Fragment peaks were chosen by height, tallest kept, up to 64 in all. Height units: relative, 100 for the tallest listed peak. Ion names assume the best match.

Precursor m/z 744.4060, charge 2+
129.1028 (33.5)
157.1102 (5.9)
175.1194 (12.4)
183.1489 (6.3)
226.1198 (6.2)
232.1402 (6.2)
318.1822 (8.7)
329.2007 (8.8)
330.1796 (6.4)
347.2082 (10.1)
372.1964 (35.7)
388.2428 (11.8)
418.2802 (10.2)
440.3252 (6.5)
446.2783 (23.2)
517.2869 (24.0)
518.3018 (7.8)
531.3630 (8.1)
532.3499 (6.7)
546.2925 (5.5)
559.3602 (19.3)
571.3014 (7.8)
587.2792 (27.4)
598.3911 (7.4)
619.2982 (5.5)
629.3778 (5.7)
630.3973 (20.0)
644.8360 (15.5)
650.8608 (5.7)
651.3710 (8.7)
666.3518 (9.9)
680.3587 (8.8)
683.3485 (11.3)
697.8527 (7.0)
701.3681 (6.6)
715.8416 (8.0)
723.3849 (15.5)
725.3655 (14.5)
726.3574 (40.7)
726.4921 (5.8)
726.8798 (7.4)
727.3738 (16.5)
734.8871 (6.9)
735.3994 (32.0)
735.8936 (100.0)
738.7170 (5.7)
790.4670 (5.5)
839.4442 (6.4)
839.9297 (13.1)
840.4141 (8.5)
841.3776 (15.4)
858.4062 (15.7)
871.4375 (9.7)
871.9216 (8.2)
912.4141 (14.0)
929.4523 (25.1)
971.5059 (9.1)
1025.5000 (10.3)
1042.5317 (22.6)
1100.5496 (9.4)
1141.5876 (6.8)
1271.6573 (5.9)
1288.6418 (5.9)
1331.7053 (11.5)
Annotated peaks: 157.1102 is y1-H2O; 175.1194 is y1; 232.1402 is y2; 318.1822 is int. AFV; 329.2007 is b3-H2O; 330.1796 is b3-NH3; 347.2082 is b3; 372.1964 is y6^2; 388.2428 is y3; 418.2802 is a4; 446.2783 is b4; 517.2869 is y4; 531.3630 is a5; 559.3602 is b5; 571.3014 is y10^2; 630.3973 is b6; 644.8360 is y11^2; 680.3587 is y12^2; 725.3655 is y6-H2O; 726.3574 is y6-NH3; 735.3994 is prec-H2O^2; 735.8936 is prec-NH3^2; 841.3776 is y7-NH3; 858.4062 is y7; 912.4141 is y8-NH3; 929.4523 is y8; 971.5059 is b9; 1025.5000 is y9-NH3; 1042.5317 is y9; 1100.5496 is b10; 1141.5876 is y10; 1271.6573 is y11-NH3; 1288.6418 is y11
Best candidate: KAFVLADPEERGR, very strong, 99%
PTMs: none
Formula: C65H106N20O20
Precursor mass error: +5.5 ppm
Cleavages seen: 11 of 12
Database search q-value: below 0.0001
Protein: Glycine--tRNA ligase beta subunit (glyS, A0A8S0VYY1)
Observed mass: 1486.797 Da
Order not shown by the fragments: P8-E9

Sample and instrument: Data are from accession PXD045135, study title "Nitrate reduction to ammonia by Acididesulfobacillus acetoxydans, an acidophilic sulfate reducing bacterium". Species: Acididesulfobacillus acetoxydans. The sample: strain: DSM 29876; material: cells; medium: anoxic basal medium with glycerol and yeast extract; time: mid-exponential phase; treatment: sulfate as electron acceptor (20 mM sulfate). Digestion protease: trypsin. Note that the data were acquired on Orbitrap Exploris 480 with HCD fragmentation.